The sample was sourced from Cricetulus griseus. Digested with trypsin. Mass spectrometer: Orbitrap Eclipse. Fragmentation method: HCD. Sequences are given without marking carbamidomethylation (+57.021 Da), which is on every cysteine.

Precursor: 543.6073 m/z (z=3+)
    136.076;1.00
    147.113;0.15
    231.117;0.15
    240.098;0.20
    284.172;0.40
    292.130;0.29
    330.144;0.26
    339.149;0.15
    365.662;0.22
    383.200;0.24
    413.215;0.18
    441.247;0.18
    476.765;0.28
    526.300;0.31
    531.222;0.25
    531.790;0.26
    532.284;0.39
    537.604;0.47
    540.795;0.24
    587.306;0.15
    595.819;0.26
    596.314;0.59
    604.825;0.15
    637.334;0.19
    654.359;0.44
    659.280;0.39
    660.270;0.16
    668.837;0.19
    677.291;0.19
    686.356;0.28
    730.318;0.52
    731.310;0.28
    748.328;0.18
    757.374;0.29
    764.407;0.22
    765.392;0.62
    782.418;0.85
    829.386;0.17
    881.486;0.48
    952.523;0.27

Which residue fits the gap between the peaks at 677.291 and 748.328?
The gap is 71.037, which matches alanine (A), residue mass 71.037.

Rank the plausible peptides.
QEYQQAVQQLEHK (very high)

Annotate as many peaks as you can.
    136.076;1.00 imm(Y)
    147.113;0.15 y1
    231.117;0.15 unassigned
    240.098;0.20 b2-H2O
    284.172;0.40 y2
    292.130;0.29 int(YQ)
    330.144;0.26 unassigned
    339.149;0.15 unassigned
    365.662;0.22 unassigned
    383.200;0.24 y6-NH3^2
    413.215;0.18 y3
    441.247;0.18 y7^2
    476.765;0.28 y8^2
    526.300;0.31 y4
    531.222;0.25 b4-H2O
    531.790;0.26 y9-H2O^2
    532.284;0.39 y9-NH3^2
    537.604;0.47 prec-H2O^3
    540.795;0.24 y9^2
    587.306;0.15 unassigned
    595.819;0.26 y10-H2O^2
    596.314;0.59 y10-NH3^2
    604.825;0.15 y10^2
    637.334;0.19 y5-NH3
    654.359;0.44 y5
    659.280;0.39 b5-H2O
    660.270;0.16 b5-NH3
    668.837;0.19 unassigned
    677.291;0.19 b5
    686.356;0.28 y11^2
    730.318;0.52 b6-H2O
    731.310;0.28 unassigned
    748.328;0.18 b6
    757.374;0.29 unassigned
    764.407;0.22 y6-H2O
    765.392;0.62 y6-NH3
    782.418;0.85 y6
    829.386;0.17 b7-H2O
    881.486;0.48 y7
    952.523;0.27 y8